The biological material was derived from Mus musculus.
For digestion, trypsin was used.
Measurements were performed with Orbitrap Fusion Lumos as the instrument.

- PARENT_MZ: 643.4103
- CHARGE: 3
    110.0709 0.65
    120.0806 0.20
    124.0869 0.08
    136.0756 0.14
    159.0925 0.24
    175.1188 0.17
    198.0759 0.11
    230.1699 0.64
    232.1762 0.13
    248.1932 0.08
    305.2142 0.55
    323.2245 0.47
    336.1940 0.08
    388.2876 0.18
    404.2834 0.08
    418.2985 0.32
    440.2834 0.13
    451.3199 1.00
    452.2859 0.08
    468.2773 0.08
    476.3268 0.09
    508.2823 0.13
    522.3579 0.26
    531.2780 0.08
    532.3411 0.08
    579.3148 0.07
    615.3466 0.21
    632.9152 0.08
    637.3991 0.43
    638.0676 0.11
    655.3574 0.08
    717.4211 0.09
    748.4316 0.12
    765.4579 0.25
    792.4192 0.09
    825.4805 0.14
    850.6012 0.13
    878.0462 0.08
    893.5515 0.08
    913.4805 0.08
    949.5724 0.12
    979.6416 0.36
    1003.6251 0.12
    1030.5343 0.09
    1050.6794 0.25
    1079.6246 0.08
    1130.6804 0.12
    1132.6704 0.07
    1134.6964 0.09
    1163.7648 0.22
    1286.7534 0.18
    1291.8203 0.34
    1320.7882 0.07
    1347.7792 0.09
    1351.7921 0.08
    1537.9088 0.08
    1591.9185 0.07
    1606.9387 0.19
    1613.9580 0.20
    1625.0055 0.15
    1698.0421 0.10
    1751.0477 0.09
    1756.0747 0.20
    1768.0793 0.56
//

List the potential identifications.
[TMTpro]-LK[TMTpro]EALQWK[TMTpro] [confident]

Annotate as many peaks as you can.
159.0925 [imm(W)] | 305.2142 [tag ion] | 418.2985 [b1] | 451.3199 [y1] | 637.3991 [y2] | 748.4316 [y3-NH3] | 765.4579 [y3] | 850.6012 [b2] | 949.5724 [y5] | 979.6416 [b3] | 1050.6794 [b4] | 1163.7648 [b5] | 1291.8203 [b6]

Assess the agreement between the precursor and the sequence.
Calculated m/z: 643.4098; error: +0.7 ppm.

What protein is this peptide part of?
Laminin subunit alpha-5 (Lama5, Q61001), residues 2411 to 2418; it is shared, with other genes numbering 1.